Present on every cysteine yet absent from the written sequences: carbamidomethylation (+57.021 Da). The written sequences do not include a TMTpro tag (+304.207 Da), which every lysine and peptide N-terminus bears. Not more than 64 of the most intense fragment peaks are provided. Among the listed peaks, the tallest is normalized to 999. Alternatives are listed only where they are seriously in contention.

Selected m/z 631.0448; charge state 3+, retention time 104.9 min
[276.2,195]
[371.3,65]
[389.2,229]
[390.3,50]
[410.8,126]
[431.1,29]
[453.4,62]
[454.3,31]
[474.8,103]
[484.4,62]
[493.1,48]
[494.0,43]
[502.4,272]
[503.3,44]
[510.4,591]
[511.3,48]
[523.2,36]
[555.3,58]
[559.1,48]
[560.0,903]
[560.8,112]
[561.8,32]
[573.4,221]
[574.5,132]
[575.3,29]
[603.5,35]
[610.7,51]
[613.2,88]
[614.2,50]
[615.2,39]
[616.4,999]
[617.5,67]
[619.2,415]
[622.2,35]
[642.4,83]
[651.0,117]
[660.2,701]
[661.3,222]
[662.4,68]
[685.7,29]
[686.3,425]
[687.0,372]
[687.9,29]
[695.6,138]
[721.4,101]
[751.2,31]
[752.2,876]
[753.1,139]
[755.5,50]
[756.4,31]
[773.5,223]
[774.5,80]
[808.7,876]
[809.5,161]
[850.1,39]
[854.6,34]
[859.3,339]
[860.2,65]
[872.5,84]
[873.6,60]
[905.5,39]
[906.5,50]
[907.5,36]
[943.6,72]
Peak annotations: 276.2 is y2 +TR, 389.2 is y3 +L, 502.4 is y4 +L, 573.4 is y5 +A, 773.5 is y7 +LS, 872.5 is y8 +V, 943.6 is y9 +A, 721.4 is b4, 410.8 is b5(2+) +V, 474.8 is b6(2+) +Q, 510.4 is b7(2+) +A, 560.0 is b8(2+) +V, 616.4 is b9(2+) +L, 660.2 is b10(2+) +S, 695.6 is b11(2+) +A, 752.2 is b12(2+) +L, 808.7 is b13(2+) +L, 859.3 is b14(2+) +T, 371.3 is y3-H2O, 484.4 is y4-H2O, 642.4 is y6-H2O, 755.5 is y7-H2O, 854.6 is y8-H2O, 686.3 is b11-H2O(2+), 390.3 is y3+i, 503.3 is y4+i, 774.5 is y7+i, 873.6 is y8+i
Leading candidate: STVEVQAVLSALLTR
Certainty: 99%
PTMs: only the fixed ones; Elemental formula: C77[13C]7H148N20[15N]2O26; Calculated mass: 1890.1111 Da; Precursor mass error: +0.8 ppm; Matched intensity: 73%; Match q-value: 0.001; Protein: Phosphofurin acidic cluster sorting protein 1 (PACS1, Q6VY07); Location: 595-609; Organism: Homo sapiens; Measured neutral mass: 1890.113 Da

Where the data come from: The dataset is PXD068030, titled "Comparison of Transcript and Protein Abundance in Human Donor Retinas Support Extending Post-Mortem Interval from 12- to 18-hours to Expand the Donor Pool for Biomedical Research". Source species: Homo sapiens. The sample: material: retina (macular punch inferior to fovea); mixed in multiplex: post-mortem interval 12 h and 18 h, 7 donors; fraction: high pH fraction 34% acetonitrile. The protease used was trypsin. MS instrument: Orbitrap Eclipse | fragmentation: CID. Fragments were measured at unit resolution, so match them within 0.5 m/z.